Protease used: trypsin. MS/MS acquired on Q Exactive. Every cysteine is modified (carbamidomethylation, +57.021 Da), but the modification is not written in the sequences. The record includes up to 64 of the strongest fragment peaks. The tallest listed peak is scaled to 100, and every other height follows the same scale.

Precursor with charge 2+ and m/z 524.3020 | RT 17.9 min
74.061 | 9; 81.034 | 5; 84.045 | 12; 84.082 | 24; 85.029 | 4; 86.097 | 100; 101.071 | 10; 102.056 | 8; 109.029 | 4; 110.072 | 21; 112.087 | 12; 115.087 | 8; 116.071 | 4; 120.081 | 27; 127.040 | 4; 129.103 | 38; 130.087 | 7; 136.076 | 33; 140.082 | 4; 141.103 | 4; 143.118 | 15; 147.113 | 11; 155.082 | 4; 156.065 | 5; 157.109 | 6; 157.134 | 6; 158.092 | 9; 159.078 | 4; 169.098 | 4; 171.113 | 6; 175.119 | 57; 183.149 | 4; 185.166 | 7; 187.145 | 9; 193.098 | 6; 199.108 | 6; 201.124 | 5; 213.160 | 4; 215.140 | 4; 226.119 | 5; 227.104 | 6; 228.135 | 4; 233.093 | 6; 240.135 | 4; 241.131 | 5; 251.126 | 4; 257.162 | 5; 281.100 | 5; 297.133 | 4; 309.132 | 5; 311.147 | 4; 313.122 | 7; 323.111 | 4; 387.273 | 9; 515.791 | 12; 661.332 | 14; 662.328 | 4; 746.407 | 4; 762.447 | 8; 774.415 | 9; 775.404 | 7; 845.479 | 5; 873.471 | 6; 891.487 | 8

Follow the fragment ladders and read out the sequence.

Neutral mass 1046.589 Da (precursor m/z 524.3020, 2+).

Stepping through the y ions from the C-terminus, beginning from water plus a proton (19.018):
y1 175.119: +156.101 = R
y3 387.273: +212.154 = a gap that could be L/I + V
y? 762.447: +375.174 = a gap that this step does not resolve
y? 891.487: +129.040 = E
Last y ion to whole peptide (MH+): 156.11 = R

b fragments, read from the N-terminus, starting with one proton (1.007):
b? 661.332: +660.325 = a gap that this step does not resolve
b? 774.415: +113.083 = L/I
b? 873.471: +99.056 = V
MH+ - H2O - last b ion: 156.12 = R

These steps get as far as RE(375.174 Da)LVR, leaving the gaps open. L stands for leucine or isoleucine, which have the same mass.

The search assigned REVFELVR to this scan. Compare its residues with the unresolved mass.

VFE accounts for the 375.174 gap (calc. 375.179).
Peptide mass: 1046.587 Da (calculated).

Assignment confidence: 98%
Peak annotations: y1 = 175.119 | y3 = 387.273 | y6 = 762.447 | y7 = 891.487 | b5 = 661.332 | b6 = 774.415 | b7 = 873.471 | y1-H2O = 157.109 | y1-NH3 = 158.092 | y2-NH3 = 257.162 | precursor-NH3++ = 515.791 | E-H2O immonium = 84.045 | L/I immonium = 86.097 | E immonium = 102.056 | R-NH3 immonium = 112.087 | F immonium = 120.081